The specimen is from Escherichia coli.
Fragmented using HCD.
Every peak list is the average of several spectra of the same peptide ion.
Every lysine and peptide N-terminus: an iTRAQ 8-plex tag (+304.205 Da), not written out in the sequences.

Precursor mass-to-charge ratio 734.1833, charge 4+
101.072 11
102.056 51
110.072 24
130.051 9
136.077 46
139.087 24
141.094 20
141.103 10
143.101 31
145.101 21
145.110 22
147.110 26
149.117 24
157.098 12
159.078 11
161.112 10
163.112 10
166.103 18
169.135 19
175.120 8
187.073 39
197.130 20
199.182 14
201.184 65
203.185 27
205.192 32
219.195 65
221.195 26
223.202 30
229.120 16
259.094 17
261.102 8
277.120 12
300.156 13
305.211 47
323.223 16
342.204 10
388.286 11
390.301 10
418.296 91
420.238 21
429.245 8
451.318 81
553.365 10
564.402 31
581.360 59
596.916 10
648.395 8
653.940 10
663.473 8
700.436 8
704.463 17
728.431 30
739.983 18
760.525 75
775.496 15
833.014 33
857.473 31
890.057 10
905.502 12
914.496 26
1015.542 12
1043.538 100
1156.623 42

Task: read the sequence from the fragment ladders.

The precursor at m/z 734.1833 with charge 4+ has a neutral mass of 2932.704 Da.

y series from the C-terminal end, starting value H2O + H+ (19.018):
y1 451.318: +432.300 = K(+304.21)
y2 564.402: +113.084 = L/I
y3 663.473: +99.071 = V
y4 760.525: +97.052 = P
Gap from the last y ion to MH+: 2173.19 = residues not identified by this step

Reading the b ions from the N-terminus, with a proton (1.007) as the start:
b1 418.296: +417.289 = L/I with the terminal +304.21
b2 581.360: +163.064 = Y
b3 728.431: +147.071 = F
b4 857.473: +129.042 = E
b5 914.496: +57.023 = G
b6 1043.538: +129.042 = E
b7 1156.623: +113.085 = L/I

Joining the ladders at b 1156.623 and y 760.525: 1017.57 = residues not identified by this step

Sequence with mass gaps: LYFEGEL<gap 1017.57>PVLK. Each L may be isoleucine.

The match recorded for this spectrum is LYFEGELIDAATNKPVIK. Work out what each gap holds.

Gap 1017.57 -> IDAATNK(itraq8) (1017.576)
Whole peptide: calculated 2932.704 Da, measured 2932.704.

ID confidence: 0.99
Peak labels:
  102.06 imm(E)
  136.08 imm(Y)
  159.08 internal EG-CO
  169.14 internal PV-CO
  187.07 internal EG
  197.13 internal PV
  229.12 internal ID
  277.12 internal FE
  300.16 internal GEL
  305.21 cleaved tag
  342.20 internal LID
  390.30 a1
  418.30 b1
  451.32 y1
  553.37 a2
  564.40 y2
  581.36 b2
  596.92 y5 2+
  648.40 internal TNK
  653.94 y6 2+
  663.47 y3
  700.44 a3
  704.46 y7 2+
  728.43 b3
  739.98 y8 2+
  760.53 y4
  775.50 y9 2+
  833.01 y10 2+
  857.47 b4
  914.50 b5
  1015.54 a6
  1043.54 b6
  1156.62 b7